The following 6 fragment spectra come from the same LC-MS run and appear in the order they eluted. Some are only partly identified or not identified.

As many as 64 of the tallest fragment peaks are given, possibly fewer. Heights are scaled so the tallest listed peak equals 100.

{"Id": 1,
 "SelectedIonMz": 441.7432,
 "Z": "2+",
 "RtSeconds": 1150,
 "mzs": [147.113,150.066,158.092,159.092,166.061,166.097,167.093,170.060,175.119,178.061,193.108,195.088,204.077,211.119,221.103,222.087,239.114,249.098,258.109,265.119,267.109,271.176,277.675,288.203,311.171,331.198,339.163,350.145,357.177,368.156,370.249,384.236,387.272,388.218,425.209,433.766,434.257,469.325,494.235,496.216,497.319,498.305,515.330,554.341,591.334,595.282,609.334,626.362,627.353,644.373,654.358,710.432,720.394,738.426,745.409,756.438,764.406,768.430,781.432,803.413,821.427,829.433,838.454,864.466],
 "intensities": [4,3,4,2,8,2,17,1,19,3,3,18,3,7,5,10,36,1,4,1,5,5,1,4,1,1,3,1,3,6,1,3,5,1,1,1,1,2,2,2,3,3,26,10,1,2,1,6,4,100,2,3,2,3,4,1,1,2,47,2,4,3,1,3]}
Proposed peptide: THEQVLR (99%)
Precursor neutral mass: 881.472 Da; Peptide ends: one end was not made by the enzyme
Peak identities: {"175.119": "y1", "288.203": "y2", "387.272": "y3", "515.330": "y4", "644.373": "y5", "781.432": "y6", "239.114": "b2", "368.156": "b3", "496.216": "b4", "595.282": "b5", "158.092": "y1-NH3", "271.176": "y2-NH3", "370.249": "y3-NH3", "497.319": "y4-H2O", "498.305": "y4-NH3", "626.362": "y5-H2O", "764.406": "y6-NH3", "221.103": "b2-H2O", "350.145": "b3-H2O", "211.119": "a2", "249.098": "internal HE-H2O", "258.109": "internal EQ", "267.109": "internal HE", "339.163": "internal EQV-H2O", "357.177": "internal EQV", "494.235": "internal HEQV"}

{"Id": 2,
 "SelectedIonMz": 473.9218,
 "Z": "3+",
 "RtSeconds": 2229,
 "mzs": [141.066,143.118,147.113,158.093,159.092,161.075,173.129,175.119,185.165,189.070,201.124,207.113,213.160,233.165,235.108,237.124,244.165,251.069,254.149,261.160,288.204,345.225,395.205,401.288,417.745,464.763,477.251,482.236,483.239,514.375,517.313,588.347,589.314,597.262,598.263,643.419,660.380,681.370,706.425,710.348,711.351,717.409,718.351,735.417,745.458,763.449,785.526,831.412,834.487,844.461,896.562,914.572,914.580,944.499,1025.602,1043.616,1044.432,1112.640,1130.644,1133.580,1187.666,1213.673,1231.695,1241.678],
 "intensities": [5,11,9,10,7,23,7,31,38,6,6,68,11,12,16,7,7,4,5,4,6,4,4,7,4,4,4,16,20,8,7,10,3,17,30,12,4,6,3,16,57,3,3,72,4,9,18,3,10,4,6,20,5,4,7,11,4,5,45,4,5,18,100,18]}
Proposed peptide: GMTSEEK[+14.0157]EILIR (90%)
Precursor neutral mass: 1418.744 Da
Peak identities: {"175.119": "y1", "288.204": "y2", "401.288": "y3", "514.375": "y4", "643.419": "y5", "785.526": "y6", "914.572": "y7", "1043.616": "y8", "1130.644": "y9", "1231.695": "y10", "189.070": "b2", "158.093": "y1-NH3", "896.562": "y7-H2O", "1025.602": "y8-H2O", "1112.640": "y9-H2O", "1213.673": "y10-H2O", "161.075": "a2"}

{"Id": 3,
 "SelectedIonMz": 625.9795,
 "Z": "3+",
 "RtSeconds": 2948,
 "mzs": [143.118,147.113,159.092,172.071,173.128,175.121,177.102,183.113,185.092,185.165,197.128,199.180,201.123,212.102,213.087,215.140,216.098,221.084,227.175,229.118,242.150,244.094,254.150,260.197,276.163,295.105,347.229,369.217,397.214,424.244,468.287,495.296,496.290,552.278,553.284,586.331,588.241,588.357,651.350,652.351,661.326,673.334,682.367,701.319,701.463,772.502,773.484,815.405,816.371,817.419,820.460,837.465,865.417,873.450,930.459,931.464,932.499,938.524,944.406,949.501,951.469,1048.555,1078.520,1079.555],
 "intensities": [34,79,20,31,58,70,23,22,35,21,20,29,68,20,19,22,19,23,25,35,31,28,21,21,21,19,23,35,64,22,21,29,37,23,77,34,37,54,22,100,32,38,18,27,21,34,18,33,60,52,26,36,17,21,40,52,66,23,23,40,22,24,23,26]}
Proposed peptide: GN[+0.9840]RGDSIDQC[+57.0215]ALIQSIK (30%); or anything else (70%)
Precursor neutral mass: 1874.917 Da
Peak identities: {"147.113": "y1", "260.197": "y2", "347.229": "y3", "701.463": "y6", "772.502": "y7", "588.241": "b6", "701.319": "b7", "944.406": "b9", "865.417": "b16^2+"}

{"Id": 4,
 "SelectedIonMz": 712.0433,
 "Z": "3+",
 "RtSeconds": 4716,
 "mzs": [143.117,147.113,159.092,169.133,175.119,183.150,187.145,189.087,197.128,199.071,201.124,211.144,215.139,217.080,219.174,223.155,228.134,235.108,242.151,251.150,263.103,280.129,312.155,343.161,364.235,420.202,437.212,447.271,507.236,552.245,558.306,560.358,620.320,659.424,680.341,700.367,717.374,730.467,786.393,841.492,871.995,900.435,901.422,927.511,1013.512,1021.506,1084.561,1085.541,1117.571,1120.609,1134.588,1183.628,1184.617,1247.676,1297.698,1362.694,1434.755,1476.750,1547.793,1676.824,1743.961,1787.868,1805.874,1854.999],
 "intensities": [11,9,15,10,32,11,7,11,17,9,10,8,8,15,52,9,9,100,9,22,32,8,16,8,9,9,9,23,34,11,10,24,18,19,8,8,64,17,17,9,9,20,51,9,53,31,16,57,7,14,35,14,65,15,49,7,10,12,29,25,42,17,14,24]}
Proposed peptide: DFQPVLHLVALN[-17.0265]SPLSGGMR (75%); or anything else (25%)
Precursor neutral mass: 2133.108 Da
Peak identities: {"175.119": "y1", "420.202": "y4", "507.236": "y5", "620.320": "y6", "717.374": "y7", "901.422": "y9", "1085.541": "y11", "1184.617": "y12", "1297.698": "y13", "1434.755": "y14", "1743.961": "y17", "263.103": "b2", "700.367": "b6", "1120.609": "b10", "786.393": "y8-H2O", "1854.999": "y18-NH3", "927.511": "y18-H2O^2+", "235.108": "a2", "169.133": "internal PV-CO", "183.150": "internal PL-CO", "197.128": "internal PV", "201.124": "internal LS", "211.144": "internal PL", "223.155": "internal LH-CO", "251.150": "internal LH", "364.235": "internal LHL", "447.271": "internal PVLH", "560.358": "internal PVLHL", "659.424": "internal PVLHLV"}

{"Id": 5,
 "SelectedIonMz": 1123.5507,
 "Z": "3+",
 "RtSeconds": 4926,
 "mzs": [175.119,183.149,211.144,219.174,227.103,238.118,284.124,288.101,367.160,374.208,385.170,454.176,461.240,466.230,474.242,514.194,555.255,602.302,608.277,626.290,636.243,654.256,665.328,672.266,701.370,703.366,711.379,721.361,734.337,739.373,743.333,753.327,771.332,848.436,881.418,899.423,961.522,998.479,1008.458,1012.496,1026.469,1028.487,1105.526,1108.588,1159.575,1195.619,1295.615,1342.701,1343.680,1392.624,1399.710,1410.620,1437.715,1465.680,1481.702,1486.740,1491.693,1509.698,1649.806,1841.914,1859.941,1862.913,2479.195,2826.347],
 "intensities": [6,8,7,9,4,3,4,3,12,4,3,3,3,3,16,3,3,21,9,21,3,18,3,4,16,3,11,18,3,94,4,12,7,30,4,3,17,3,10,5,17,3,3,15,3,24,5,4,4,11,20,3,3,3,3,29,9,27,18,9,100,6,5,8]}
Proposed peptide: HSQTTAIPSCPEGTVPLYSGFSFLFVQGNQR (99%)
Precursor neutral mass: 3367.630 Da
Peak identities: {"175.119": "y1", "474.242": "y4", "602.302": "y5", "701.370": "y6", "848.436": "y7", "961.522": "y8", "1108.588": "y9", "1195.619": "y10", "1342.701": "y11", "1399.710": "y12", "1486.740": "y13", "1649.806": "y14", "1859.941": "y16", "555.255": "b5", "626.290": "b6", "739.373": "b7", "1026.469": "b10", "1410.620": "b14", "1509.698": "b15", "608.277": "b6-H2O", "721.361": "b7-H2O", "1008.458": "b10-H2O", "1392.624": "b14-H2O", "1491.693": "b15-H2O", "711.379": "a7", "998.479": "a10", "1481.702": "a15", "183.149": "internal IP-CO", "211.144": "internal IP", "227.103": "internal PE", "284.124": "internal PEG", "288.101": "internal PSC", "374.208": "internal PLY", "385.170": "internal PEGT", "461.240": "internal PLYS", "514.194": "internal PSCPE", "665.328": "internal PLYSGF"}

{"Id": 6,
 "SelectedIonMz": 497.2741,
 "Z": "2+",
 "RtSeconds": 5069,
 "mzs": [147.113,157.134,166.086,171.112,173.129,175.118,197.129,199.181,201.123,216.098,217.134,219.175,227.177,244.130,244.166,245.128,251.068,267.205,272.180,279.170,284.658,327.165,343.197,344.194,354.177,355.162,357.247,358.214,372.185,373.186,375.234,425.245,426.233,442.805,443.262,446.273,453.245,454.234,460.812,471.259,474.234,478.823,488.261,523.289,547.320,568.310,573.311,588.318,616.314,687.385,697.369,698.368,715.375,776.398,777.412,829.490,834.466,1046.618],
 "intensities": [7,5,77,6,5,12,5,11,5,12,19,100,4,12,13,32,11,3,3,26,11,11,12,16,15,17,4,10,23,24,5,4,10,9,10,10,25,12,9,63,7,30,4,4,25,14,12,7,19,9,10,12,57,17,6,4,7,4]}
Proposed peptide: QSGVVPFIF (99%)
Precursor neutral mass: 992.534 Da; Peptide ends: one end was not made by the enzyme
Peak identities: {"166.086": "y1", "279.170": "y2", "426.233": "y3", "523.289": "y4", "216.098": "b2", "372.185": "b4", "471.259": "b5", "568.310": "b6", "715.375": "b7", "354.177": "b4-H2O", "355.162": "b4-NH3", "453.245": "b5-H2O", "454.234": "b5-NH3", "697.369": "b7-H2O", "245.128": "a3", "344.194": "a4", "443.262": "a5", "687.385": "a7", "488.261": "parent-H2O^2+", "197.129": "internal VP", "244.130": "internal SGV", "343.197": "internal SGVV", "358.214": "internal PFI"}

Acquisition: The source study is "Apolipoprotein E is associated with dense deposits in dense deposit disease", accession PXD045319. The sample was prepared from Homo sapiens. The sample: material: laser-microdissected glomeruli (FFPE kidney biopsy); clinical group: dense deposit disease. Protein cleavage by trypsin.